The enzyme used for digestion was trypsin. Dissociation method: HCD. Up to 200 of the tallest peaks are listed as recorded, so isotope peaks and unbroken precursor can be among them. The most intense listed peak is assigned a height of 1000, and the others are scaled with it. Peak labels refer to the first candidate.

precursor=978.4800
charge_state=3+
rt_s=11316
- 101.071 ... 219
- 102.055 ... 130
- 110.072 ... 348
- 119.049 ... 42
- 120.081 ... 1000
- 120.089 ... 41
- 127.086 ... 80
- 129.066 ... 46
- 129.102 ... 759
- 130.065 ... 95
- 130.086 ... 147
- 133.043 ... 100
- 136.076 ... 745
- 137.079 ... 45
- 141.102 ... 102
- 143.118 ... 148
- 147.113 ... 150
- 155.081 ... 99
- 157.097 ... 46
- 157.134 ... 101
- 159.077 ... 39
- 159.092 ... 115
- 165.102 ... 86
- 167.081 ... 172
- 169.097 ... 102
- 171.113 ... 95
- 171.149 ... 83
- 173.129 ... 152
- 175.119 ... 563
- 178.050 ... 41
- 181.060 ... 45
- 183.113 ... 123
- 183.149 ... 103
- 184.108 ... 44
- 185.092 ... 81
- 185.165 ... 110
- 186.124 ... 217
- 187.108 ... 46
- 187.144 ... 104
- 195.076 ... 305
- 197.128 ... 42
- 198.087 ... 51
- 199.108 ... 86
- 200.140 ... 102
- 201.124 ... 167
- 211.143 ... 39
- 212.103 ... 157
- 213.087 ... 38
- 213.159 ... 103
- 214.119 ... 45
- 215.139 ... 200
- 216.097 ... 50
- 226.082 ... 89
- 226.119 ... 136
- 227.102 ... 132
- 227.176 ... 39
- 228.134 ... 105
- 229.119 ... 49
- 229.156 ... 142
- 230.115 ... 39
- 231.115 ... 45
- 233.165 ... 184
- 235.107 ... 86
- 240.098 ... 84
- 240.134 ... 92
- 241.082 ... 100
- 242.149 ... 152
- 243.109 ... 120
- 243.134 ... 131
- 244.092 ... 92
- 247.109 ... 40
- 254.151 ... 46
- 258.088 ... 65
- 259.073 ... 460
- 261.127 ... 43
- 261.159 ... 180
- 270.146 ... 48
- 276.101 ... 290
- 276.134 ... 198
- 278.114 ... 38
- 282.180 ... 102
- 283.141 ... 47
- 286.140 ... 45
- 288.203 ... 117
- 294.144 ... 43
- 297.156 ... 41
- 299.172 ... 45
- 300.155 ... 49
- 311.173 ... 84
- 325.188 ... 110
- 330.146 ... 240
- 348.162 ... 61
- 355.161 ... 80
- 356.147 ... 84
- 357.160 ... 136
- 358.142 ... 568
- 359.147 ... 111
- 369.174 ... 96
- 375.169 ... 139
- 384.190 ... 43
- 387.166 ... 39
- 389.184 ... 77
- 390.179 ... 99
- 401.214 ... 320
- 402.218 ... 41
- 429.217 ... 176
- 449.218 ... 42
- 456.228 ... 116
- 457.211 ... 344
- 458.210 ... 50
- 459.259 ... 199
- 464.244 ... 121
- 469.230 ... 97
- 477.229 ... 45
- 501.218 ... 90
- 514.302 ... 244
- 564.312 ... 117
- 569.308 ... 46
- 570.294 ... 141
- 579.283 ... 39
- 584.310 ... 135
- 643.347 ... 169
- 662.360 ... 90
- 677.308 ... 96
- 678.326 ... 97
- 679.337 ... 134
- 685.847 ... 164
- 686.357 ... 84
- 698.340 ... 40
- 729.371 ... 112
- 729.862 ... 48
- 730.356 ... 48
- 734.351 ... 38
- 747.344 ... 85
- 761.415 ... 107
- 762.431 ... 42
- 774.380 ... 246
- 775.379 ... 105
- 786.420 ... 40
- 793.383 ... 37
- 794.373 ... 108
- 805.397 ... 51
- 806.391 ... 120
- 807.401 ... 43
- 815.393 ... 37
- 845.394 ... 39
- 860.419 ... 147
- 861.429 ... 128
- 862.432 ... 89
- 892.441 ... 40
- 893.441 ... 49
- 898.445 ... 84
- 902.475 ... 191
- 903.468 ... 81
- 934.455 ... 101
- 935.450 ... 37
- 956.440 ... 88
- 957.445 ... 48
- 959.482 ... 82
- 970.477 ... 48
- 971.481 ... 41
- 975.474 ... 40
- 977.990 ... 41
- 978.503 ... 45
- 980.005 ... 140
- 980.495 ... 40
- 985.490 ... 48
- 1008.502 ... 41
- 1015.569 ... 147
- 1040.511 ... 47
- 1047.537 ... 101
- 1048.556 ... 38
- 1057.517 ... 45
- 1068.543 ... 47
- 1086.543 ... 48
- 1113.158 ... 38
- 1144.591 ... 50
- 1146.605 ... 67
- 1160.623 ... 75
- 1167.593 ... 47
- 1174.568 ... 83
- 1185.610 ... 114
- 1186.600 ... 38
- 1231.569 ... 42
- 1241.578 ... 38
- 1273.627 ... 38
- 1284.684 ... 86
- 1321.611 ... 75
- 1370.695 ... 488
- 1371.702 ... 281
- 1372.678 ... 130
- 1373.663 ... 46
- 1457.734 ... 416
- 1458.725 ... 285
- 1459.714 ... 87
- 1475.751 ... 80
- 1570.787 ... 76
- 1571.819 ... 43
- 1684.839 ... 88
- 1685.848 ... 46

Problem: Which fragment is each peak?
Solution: 175.119 is y1, 401.214 is y3, 514.302 is y4, 643.347 is y5, 774.380 is y6, 902.475 is y7, 1015.569 is y8, 1144.591 is y9, 1273.627 is y10, 1370.695 is y11, 685.847 is y11^2, 1457.734 is y12, 729.371 is y12^2, 1684.839 is y14, 276.101 is b2, 375.169 is b3, 845.394 is b7, 384.190 is y3-17, 898.445 is y15-17^2, 212.103 is b2-64, 258.088 is b2-18, 259.073 is b2-17, 311.173 is b3-64, 357.160 is b3-18, 358.142 is b3-17, 456.228 is b4-18, 457.211 is b4-17, 569.308 is b5-18, 570.294 is b5-17, 956.440 is b8-18, 1057.517 is b9-64, 1231.569 is b10-18, 101.071 is a1, 356.147 is int PEE, 389.184 is int KME, 390.179 is int FQN, 469.230 is int PEEL, 501.218 is int LEEE, 102.055 is immonium E, 120.081 is immonium F, 359.147 is b3-17 13C, 402.218 is y3 13C, 458.210 is b4-17 13C, 775.379 is y6 13C, 957.445 is b8-18 13C, 1371.702 is y11 13C, 1458.725 is y12 13C, 1685.848 is y14 13C

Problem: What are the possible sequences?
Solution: QM(ox)VVLEEEFQNISPEELKMELPER (high)

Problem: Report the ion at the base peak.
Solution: The peak at m/z 120.081 is immonium F: the immonium ion of phenylalanine.